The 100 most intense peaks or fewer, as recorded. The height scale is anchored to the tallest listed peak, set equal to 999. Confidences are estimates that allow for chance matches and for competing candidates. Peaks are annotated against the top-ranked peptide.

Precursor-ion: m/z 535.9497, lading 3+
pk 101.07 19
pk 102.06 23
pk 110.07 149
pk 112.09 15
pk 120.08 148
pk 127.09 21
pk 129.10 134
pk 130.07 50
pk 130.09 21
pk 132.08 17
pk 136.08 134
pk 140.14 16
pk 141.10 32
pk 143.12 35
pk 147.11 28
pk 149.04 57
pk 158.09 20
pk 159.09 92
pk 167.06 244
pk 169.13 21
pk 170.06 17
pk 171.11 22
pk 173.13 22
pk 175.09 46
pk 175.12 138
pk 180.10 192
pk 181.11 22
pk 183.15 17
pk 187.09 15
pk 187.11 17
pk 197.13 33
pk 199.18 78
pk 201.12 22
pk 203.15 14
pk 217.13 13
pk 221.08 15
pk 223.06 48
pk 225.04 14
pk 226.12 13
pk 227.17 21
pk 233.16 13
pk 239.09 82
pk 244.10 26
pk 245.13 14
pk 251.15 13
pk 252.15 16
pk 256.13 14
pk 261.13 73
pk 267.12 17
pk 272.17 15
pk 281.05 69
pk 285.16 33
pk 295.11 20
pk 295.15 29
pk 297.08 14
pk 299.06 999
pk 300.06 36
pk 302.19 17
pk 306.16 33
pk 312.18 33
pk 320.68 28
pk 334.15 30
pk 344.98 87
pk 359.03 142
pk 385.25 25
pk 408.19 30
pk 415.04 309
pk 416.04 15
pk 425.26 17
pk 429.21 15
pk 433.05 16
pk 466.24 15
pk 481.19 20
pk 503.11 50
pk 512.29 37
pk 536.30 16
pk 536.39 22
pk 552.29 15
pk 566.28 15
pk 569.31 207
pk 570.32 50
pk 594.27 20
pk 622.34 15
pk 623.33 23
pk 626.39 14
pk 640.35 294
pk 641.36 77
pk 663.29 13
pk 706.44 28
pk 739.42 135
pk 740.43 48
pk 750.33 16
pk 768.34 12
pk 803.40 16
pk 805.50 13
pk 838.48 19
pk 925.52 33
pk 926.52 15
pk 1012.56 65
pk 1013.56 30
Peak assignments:
640.35  y6
569.31  y5
110.07  H immonium
120.08  F immonium
175.12  y1
739.42  y7
159.09  W immonium
641.36  y6 isotope
261.13  b2
1012.56  y10
570.32  y5 isotope
740.43  y7 isotope
512.29  y4
312.18  y2
197.13  b2-CH4SO
285.16  y5 2+
925.52  y9
1013.56  y10 isotope
408.19  b3
295.15  y2-NH3
320.68  y6 2+
623.33  y6-NH3
481.19  int. M(+15.99)FW
158.09  y1-NH3
594.27  b4
425.26  y3
750.33  b6-H2O
803.40  b7-CH4SO
566.28  a4
552.29  y5-NH3
622.34  y6-H2O
112.09  R-NH3 immonium
663.29  b5-H2O
768.34  b6
Interpretation: LM(+15.99)FWSSVVAGSLHR [probable, 90%]
Elemental formula: C73H112N20O19S; Calculated monoisotopic mass: 1604.8133 Da; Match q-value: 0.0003; Precursor neutral mass: 1604.827 Da; Order not shown by the fragments: L1-M2

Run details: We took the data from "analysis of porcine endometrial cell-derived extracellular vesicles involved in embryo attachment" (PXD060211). Species: Sus scrofa domesticus. Experimental condition: strain: primary endometrial cells; material: extracellular vesicles from cell culture medium; medium: DMEM without fetal bovine serum. The proteins were cleaved with trypsin. Recorded on Q Exactive.